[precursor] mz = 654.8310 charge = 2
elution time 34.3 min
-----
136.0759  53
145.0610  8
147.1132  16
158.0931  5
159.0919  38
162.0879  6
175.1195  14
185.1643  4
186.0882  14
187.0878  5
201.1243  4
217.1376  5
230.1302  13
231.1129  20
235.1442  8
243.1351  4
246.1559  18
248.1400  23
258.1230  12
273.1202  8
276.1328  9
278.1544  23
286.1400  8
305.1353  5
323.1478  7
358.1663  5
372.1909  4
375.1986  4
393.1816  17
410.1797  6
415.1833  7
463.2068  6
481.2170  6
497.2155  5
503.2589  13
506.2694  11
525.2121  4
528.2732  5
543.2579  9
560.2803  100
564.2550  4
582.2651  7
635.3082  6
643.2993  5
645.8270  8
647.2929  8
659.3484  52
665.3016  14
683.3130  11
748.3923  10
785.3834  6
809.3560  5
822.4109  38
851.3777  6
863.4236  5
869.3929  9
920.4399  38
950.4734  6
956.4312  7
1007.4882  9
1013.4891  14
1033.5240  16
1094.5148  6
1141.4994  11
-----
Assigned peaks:
y1 147.1132
a2 248.1400
b2-18 258.1230
b2 276.1328
y2 278.1544
internal IGD 286.1400
b3-17 372.1909
y3 393.1816
internal GDLE 415.1833
y4 506.2694
b5-18 543.2579
y5 635.3082
precursor-18^2+ 645.8270
y6 748.3923
b7-18 785.3834
y7 863.4236
y8 920.4399
b9-18 1013.4891
y9 1033.5240
Match: QFIGDLEIDMK
Posterior probability: 0.99
Calculated mass: 1307.6431 Da
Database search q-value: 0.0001
Likely co-fragmented peptide: NAHSATTWSGQYVGGAEAR/3 at m/z 654.97, with y1 175.1195, b2 186.0882, y2 246.1559, b3 323.1478, y3 375.1986, b4 410.1797, b5 481.2170, y5 503.2589, y6 560.2803, b6 582.2651, y7 659.3484, b7 683.3130, y8 822.4109, b8 869.3929, y9 950.4734, y10 1007.4882, b11 1141.4994

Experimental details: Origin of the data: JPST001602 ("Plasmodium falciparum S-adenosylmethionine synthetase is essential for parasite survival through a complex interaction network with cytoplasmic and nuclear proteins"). Experimental condition: organism: Plasmodium falciparum; strain: NF54; extract: streptavidin pull-down of biotinylated proteins; method: nanoLC-MS/MS Orbitrap Exploris 480 DDA positive mode. Digested with trypsin. Fragment ions were generated by HCD.